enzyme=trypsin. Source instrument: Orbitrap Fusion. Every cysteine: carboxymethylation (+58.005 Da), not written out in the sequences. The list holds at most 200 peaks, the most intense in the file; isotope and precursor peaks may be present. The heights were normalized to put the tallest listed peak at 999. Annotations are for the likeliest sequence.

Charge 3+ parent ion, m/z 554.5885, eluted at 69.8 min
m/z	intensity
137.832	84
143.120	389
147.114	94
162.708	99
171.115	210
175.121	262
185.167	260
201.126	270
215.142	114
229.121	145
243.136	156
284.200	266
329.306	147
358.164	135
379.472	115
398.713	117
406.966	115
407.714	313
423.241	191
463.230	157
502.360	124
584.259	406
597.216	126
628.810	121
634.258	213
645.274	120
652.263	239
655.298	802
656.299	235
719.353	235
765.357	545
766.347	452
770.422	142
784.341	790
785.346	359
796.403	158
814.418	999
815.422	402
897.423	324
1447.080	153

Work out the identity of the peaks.
175.121 -> y1 +R, 423.241 -> y3 +TF, 584.259 -> y4 +C, 655.298 -> y5 +A, 784.341 -> y6 +E, 897.423 -> y7 +L, 652.263 -> b6, 765.357 -> b7 +L, 634.258 -> b6-H2O, 656.299 -> y5 M+1, 785.346 -> y6 M+1

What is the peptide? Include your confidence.
KCSTSSLLEACTFR
Reliability: confident, 99%
Other possibilities: none in contention

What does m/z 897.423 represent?
mz=897.423; ion=y7; description=the last 7 residues (LEACTFR), charge 1+

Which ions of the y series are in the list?
y1, y3, y4, y5, y6 and y7.